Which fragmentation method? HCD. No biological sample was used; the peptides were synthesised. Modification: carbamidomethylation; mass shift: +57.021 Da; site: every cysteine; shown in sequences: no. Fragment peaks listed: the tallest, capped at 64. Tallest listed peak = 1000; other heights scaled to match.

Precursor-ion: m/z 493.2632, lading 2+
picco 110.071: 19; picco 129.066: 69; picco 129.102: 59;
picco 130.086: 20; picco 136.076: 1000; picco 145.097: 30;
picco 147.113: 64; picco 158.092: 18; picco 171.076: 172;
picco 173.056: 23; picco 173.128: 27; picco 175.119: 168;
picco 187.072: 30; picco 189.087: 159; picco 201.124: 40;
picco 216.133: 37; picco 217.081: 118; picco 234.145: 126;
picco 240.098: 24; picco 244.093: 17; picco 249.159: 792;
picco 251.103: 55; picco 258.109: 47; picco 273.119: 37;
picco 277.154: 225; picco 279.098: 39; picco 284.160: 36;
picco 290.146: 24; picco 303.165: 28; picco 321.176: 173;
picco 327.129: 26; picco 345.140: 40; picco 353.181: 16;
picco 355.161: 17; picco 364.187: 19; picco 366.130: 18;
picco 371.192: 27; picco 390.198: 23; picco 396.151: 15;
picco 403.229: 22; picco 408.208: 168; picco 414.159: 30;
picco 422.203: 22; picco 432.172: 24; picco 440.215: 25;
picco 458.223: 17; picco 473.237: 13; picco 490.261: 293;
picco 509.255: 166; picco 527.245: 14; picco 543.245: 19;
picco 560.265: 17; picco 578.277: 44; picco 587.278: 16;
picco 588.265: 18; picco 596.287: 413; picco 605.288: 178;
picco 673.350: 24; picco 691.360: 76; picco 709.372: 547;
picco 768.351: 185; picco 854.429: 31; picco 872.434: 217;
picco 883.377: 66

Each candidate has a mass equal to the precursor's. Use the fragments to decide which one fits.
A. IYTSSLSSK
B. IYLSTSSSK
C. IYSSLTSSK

Option B: IYLSTSSSK. Number of matched b and y ions: 6 for A, 9 for B and 7 for C.

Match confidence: very high, 99%
Ions assigned: 129.102 y1-H2O, 130.086 y1-NH3, 136.076 imm. Y, 147.113 y1, 171.076 internal-ST-H2O, 173.128 internal-LS-CO, 189.087 internal-ST, 201.124 internal-LS, 216.133 y2-H2O, 234.145 y2, 249.159 a2, 277.154 b2, 303.165 y3-H2O, 321.176 y3, 364.187 internal-YLS, 390.198 y4-H2O, 408.208 y4, 509.255 y5, 578.277 y6-H2O, 596.287 y6, 691.360 y7-H2O, 709.372 y7, 854.429 y8-H2O, 872.434 y8